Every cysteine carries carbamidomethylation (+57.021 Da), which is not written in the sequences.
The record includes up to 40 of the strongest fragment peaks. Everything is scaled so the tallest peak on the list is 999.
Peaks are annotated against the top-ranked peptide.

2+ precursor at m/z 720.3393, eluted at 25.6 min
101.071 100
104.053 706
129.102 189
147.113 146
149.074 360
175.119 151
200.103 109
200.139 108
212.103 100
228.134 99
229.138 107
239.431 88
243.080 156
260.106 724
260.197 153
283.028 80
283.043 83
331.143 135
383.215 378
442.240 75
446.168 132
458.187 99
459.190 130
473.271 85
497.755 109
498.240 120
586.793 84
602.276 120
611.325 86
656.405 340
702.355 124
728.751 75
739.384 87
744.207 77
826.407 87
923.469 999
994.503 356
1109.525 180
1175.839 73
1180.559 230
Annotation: imm. Q = 101.071, imm. M = 104.053, y1 = 175.119, internal QA = 200.103, b2-NH3 = 243.080, b2 = 260.106, b3 = 331.143, y3 = 383.215, b4 = 446.168, y9++ = 497.755, y4 = 498.240, y5 = 611.325, y6 = 739.384, y7 = 826.407, y8 = 923.469, y9 = 994.503, y10 = 1109.525, y11 = 1180.559
Interpretation: MQADAPSQLDHAR (secure, 99%)
Mods: none
Calculated mass: 1438.6623 Da
Mass error: +1.2 ppm
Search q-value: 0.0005
Precursor neutral mass: 1438.664 Da
Specificity: one end was not made by the enzyme
Stretches of unproven order: M1-Q2, H11-A12

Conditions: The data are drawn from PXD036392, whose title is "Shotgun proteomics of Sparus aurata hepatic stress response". Organism: Sparus aurata. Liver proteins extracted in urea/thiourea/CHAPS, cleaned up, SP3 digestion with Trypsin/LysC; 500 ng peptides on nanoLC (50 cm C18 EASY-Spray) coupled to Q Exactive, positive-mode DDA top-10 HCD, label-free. The sample: material: liver; trial: hypoxia; time: 48 h. Peptides were produced with trypsin as the protease. Source instrument: Q Exactive.